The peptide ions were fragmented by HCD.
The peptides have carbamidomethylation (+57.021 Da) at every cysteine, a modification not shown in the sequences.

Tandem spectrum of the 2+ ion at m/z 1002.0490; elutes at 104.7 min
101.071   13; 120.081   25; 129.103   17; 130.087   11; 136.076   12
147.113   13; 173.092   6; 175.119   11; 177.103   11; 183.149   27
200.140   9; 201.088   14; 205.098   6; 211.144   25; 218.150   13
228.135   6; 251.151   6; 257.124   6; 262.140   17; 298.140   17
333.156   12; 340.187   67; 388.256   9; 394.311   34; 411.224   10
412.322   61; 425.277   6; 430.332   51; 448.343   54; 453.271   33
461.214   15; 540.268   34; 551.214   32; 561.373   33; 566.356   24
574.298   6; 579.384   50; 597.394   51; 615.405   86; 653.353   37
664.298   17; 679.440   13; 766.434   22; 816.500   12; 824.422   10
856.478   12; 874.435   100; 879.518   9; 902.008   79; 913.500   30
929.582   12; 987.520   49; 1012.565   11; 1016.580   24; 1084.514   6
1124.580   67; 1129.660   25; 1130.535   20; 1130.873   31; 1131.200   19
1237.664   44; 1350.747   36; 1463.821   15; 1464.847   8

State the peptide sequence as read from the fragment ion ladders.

Precursor (2+) at m/z 1002.0490: neutral mass 2002.083 Da.

In the y series, reading runs from the C-terminus and begins at water plus a proton (19.018):
y1 147.113: +128.095 = K
y2 262.140: +115.027 = D
y4 551.214: +289.074 = a gap that could be C(+57.02) + E
y5 664.298: +113.084 = L/I
y7 874.435: +210.137 = a gap that could be L/I + P
y8 987.520: +113.085 = L/I
y9 1124.580: +137.060 = H
y10 1237.664: +113.084 = L/I
y11 1350.747: +113.083 = L/I
y12 1463.821: +113.074 = L/I
MH+ minus the last y ion: 539.27 = unidentified residues

b series, reading in from the N-terminus, initial value a proton (1.007):
b2 201.088: +200.081 = a gap that could be A + E
b3 298.140: +97.052 = P
b4 411.224: +113.084 = L/I
b5 540.268: +129.044 = E
b6 653.353: +113.085 = L/I
b7 766.434: +113.081 = L/I
b8 879.518: +113.084 = L/I
b9 1016.580: +137.062 = H
b10 1129.660: +113.080 = L/I

These singly charged ions give only part of the sequence: <gap 200.081>PLELLLHL<gap 210.137>L<gap 289.074>DK. Mass does not tell L from I, so L stands for either.

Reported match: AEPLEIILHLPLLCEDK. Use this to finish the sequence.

- AE: calculated 200.080, observed 200.081
- PL: calculated 210.137, observed 210.137
- C[+57.0215]E: calculated 289.073, observed 289.074
Calculated mass 2002.081 Da; observed 2002.083 Da.

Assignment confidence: high
Fragment annotation: y1-H2O 129.10 | y1-NH3 130.09 | y1 147.11 | a2 173.09 | internal PL-CO 183.15 | b2 201.09 | internal PL 211.14 | internal LH 251.15 | y2 262.14 | b3 298.14 | internal EPL 340.19 | b4 411.22 | internal PLEI 453.27 | b5 540.27 | y4 551.21 | internal PLEII 566.36 | b6 653.35 | y5 664.30 | internal PLEIIL 679.44 | b7 766.43 | y7 874.44 | b8 879.52 | y15++ 902.01 | y8 987.52 | b9 1016.58 | y9 1124.58 | b10 1129.66 | y10 1237.66 | y11 1350.75 | y12 1463.82